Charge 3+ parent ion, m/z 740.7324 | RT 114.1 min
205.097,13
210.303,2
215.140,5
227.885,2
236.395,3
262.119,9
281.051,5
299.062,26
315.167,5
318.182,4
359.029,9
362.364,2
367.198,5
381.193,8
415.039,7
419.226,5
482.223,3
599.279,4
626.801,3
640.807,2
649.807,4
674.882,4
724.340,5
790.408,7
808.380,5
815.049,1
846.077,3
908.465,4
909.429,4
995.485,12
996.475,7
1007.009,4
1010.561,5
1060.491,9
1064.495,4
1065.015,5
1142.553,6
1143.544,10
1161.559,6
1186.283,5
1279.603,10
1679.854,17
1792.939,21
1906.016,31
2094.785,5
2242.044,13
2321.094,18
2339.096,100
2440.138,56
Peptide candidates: {"NSLLLTDDAREVFQMALRK": 0.60, "something else": 0.40}
Precursor neutral mass: 2219.175 Da
Peaks accounted for:
674.882 → y11++
1679.854 → y14
1792.939 → y15
1906.016 → y16
315.167 → b3
Probable second peptide in the scan: GFGFITPDDGSKDVFVHFSAIQNDGYK, 4+, precursor 741.11. Ions: b2 205.097, b3 262.119, y3 367.198, y4 482.223, y9 995.485, y10 1142.553, y11 1279.603, y20 2242.044, y21 2339.096, y22 2440.138

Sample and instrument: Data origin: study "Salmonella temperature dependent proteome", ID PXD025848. Species sampled: Salmonella enterica subsp. enterica serovar Typhimurium str. 14028S. The study examines how Salmonella Typhimurium adapts its proteome to growth outside the host, combining nutrient-rich (LB) or minimal (PCN) medium with growth temperatures from 8 °C to 37 °C. Whole-cell lysates of wild-type cultures at late-log phase were analysed by label-free quantification, with three biological replicates per condition. Each lower temperature was compared with 37 °C in the same medium. Sample details: strain: 14028s (NCTC 12023); genotype: wild type; material: whole cell lysate; treatment: growth temperature 20 °C; medium: LB medium. The digesting enzyme was trypsin. What were the spectra measured on? Q Exactive.